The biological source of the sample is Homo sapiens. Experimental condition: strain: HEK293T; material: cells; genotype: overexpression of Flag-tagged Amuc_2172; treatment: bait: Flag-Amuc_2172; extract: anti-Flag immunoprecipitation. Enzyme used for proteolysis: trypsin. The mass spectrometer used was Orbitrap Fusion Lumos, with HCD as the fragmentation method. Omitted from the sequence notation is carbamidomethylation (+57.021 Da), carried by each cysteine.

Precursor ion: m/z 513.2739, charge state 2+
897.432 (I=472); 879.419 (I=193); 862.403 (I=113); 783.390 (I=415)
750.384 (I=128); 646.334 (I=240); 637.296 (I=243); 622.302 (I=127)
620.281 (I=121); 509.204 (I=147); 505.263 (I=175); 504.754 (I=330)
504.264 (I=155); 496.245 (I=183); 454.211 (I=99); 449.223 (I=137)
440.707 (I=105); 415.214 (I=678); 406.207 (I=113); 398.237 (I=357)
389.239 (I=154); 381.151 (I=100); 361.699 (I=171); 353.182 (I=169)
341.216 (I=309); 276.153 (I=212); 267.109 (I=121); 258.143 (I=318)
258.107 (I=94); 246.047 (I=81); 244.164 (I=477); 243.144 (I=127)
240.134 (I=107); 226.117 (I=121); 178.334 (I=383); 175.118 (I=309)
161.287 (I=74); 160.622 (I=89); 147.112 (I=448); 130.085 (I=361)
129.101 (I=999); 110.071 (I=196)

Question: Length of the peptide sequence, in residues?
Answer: Residues: 8.

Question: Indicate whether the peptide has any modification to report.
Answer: No, there is none to report.

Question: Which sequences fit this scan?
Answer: {"KNHEQLEK": "99%"}

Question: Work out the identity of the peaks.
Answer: 129.101 = y1-18, 897.432 = y7, 147.112 = y1, 783.390 = y6, 130.085 = y1-17, 504.754 = precursor-17^2, 258.143 = y2-18, 637.296 = b5, 646.334 = y5, 276.153 = y2, 110.071 = Imm-H, 879.419 = b7, 504.264 = precursor-18^2, 389.239 = y3, 509.204 = int. NHEQ, 449.223 = y7^2, 750.384 = b6, 243.144 = b2, 620.281 = b5-17, 226.117 = b2-17, 862.403 = b7-17, 440.707 = y7-17^2, 381.151 = int. NHE, 258.107 = int. EQ

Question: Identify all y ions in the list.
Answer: y1, y2, y3, y5, y6 and y7.

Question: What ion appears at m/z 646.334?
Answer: The peak at m/z 646.334 belongs to y5, i.e. the last 5 residues (EQLEK), charge 1+.

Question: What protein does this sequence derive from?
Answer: Pericentriolar material 1 protein (PCM1, Q15154), residues 1350 to 1357.

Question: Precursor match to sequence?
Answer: The error is +3.0 ppm, given a calculated m/z of 513.2724.